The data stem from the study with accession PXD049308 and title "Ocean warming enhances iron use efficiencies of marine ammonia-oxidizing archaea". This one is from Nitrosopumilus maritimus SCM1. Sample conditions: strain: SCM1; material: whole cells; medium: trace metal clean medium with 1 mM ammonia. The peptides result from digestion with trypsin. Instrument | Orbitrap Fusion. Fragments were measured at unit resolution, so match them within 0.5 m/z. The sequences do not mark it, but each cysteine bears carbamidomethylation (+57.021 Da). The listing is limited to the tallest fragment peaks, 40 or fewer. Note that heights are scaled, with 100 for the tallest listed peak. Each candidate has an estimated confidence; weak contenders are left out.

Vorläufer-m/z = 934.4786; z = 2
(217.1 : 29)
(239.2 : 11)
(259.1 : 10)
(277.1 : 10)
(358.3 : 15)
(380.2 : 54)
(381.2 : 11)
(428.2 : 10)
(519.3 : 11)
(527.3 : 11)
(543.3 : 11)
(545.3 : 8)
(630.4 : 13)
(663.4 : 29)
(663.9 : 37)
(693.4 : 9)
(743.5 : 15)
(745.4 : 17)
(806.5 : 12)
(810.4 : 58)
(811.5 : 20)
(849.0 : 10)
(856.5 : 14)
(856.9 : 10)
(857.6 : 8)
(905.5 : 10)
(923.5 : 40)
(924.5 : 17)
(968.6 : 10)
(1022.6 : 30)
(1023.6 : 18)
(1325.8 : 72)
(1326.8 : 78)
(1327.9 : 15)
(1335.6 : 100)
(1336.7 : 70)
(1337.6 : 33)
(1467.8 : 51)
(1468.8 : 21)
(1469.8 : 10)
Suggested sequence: SEYYPGDTVIISGKPNK (0.99)
Modified residues: none | Formula: C84H130N20O28 | Monoisotopic mass: 1866.9363 Da | Intensity explained: 26% | Bond coverage: 7 of 16 | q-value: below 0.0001 | Source protein: LTD domain-containing protein (Nmar_0616, A9A383) | Taxon: Nitrosopumilus maritimus | Measured neutral mass: 1866.943 Da
Peak labels: {"y13": 1325.8, "b3": 380.2, "b2": 217.1, "y13²⁺": 663.4, "y3": 358.3, "y7": 743.5, "y8": 856.5, "y6": 630.4, "b4 or y5": 543.3, "b3 13C": 381.2}